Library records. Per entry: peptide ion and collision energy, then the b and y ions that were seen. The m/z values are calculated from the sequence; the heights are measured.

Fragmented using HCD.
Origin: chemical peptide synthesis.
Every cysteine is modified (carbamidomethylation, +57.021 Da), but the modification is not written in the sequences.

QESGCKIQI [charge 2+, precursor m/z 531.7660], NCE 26
132.102 | 58 (y1),
258.108 | 39 (b2),
260.160 | 48 (y2),
403.215 | 15 (y7(2+)),
466.219 | 25 (b8(2+)),
501.340 | 20 (y4),
803.372 | 29 (b7),
805.424 | 100 (y7)

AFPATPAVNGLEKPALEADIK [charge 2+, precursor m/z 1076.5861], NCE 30
147.113 | 14 (y1),
219.113 | 9 (b2),
260.197 | 47 (y2),
316.166 | 26 (b3),
375.224 | 12 (y3),
387.203 | 24 (b4),
446.261 | 15 (y4),
488.250 | 27 (b5),
575.304 | 14 (y5),
688.388 | 9 (y6),
699.385 | 9 (y13(2+)),
755.409 | 8 (b8),
832.965 | 92 (y16(2+)),
856.477 | 66 (y8),
883.488 | 29 (y17(2+)),
967.533 | 100 (y19(2+)),
984.572 | 22 (y9),
1041.068 | 9 (y20(2+)),
1113.615 | 19 (y10),
1283.721 | 35 (y12),
1397.763 | 34 (y13),
1496.832 | 14 (y14),
1664.922 | 71 (y16)

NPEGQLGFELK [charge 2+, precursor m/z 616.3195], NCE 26
147.113 | 11 (y1),
212.103 | 18 (b2),
260.197 | 12 (y2),
341.146 | 15 (b3),
389.239 | 7 (y3),
398.167 | 3 (b4),
510.772 | 2 (y9(2+)),
526.226 | 4 (b5),
536.308 | 7 (y4),
559.298 | 100 (y10(2+)),
593.329 | 39 (y5),
639.310 | 5 (b6),
696.331 | 2 (b7),
706.413 | 28 (y6),
834.472 | 6 (y7),
843.400 | 3 (b8),
891.493 | 58 (y8),
972.442 | 7 (b9),
1020.536 | 20 (y9),
1085.526 | 3 (b10)